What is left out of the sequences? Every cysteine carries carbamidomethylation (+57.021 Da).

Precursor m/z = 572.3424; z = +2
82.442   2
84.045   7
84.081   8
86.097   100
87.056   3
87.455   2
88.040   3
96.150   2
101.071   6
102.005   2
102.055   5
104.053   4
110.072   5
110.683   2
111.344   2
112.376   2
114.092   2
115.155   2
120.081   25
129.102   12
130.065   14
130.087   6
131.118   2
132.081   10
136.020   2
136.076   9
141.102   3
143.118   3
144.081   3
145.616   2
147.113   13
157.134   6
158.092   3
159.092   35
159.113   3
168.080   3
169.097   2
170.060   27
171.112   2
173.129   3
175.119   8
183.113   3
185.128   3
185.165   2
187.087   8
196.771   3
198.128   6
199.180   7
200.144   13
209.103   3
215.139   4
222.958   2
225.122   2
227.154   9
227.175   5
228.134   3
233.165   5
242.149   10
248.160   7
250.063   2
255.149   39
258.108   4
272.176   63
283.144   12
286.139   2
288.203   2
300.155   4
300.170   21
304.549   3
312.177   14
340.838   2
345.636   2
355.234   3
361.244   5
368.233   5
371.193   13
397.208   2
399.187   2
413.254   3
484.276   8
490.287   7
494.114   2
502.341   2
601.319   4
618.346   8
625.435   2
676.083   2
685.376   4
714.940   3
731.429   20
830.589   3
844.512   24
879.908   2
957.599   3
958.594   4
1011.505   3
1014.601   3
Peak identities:
ion	m/z
y1 +K	147.113
y2 +T	248.160
y3 +L	361.244
y4 +E	490.287
y5 +Q	618.346
y6 +L	731.429
y7 +I	844.512
y8 +L	957.599
b2 +WL	300.170
b3 +I	413.254
y1-H2O	129.102
y1-NH3	130.087
y5-NH3	601.319
a2	272.176
int. LI-CO	199.180
int. LT	215.139
int. LI	227.175
int. LQ	242.149
int. QE	258.108
int. ILQ	355.234
int. LQE	371.193
int. ILQE	484.276
immonium E-H2O	84.045
immonium K-NH3	84.081
immonium L/I	86.097
immonium Q	101.071
immonium E	102.055
immonium W	159.092
y8 isotope	958.594
Suggested sequence: WLILQELTK
Assignment confidence: secure
Modified residues: none
Formula: C55H90N12O14
Calculated mass: 1142.6699 Da
Precursor mass error: +0.3 ppm
Cleavages seen: 8 of 8
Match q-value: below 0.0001
Species: Dicentrarchus labrax
Residues whose order the peaks leave open: none

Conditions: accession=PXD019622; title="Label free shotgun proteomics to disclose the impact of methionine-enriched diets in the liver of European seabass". The origin of the sample is Dicentrarchus labrax. Sample conditions: material: liver; time: 85 days of feeding. Cleaved with trypsin. MS instrument: Q Exactive.